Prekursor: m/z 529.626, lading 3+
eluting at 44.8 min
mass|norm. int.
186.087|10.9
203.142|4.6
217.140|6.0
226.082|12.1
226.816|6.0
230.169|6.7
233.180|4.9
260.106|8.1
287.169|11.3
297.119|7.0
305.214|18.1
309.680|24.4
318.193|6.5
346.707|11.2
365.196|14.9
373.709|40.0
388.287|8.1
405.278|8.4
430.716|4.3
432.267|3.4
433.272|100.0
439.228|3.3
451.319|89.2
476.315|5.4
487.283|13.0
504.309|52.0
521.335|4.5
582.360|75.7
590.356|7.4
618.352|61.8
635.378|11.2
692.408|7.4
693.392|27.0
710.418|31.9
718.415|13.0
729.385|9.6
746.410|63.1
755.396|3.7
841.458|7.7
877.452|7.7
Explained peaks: 451.32 is y1 +K[TMTpro]; 582.36 is y2 +M; 710.42 is y3 +Q; 841.46 is y4 +M; 433.27 is b1 +[TMTpro]-Q; 504.31 is b2 +A; 618.35 is b3 +N; 746.41 is b4 +Q; 877.45 is b5 +M; 692.41 is y3-H2O; 693.39 is y3-NH3; 487.28 is b2-NH3; 729.39 is b4-NH3; 405.28 is a1; 476.32 is a2; 590.36 is a3; 718.42 is a4; 186.09 is int(AN); 260.11 is int(QM); 305.21 is tag ion
Assignment: [TMTpro]-QANQMQMK[TMTpro] [0.99]
Share of listed intensity explained: 76%
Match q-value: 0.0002
Protein's organism: Bdellovibrio bacteriovorus
Observed mass: 1585.856 Da
Order taken from the database: none

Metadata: The sample comes from Bdellovibrio bacteriovorus HD100. The sample: strain: HD100 and K-12 MG1655; material: cell pellet; genotype: wild type; medium: Ca/HEPES buffer. Proteolysis: trypsin. Analysis was carried out on Orbitrap Fusion Lumos.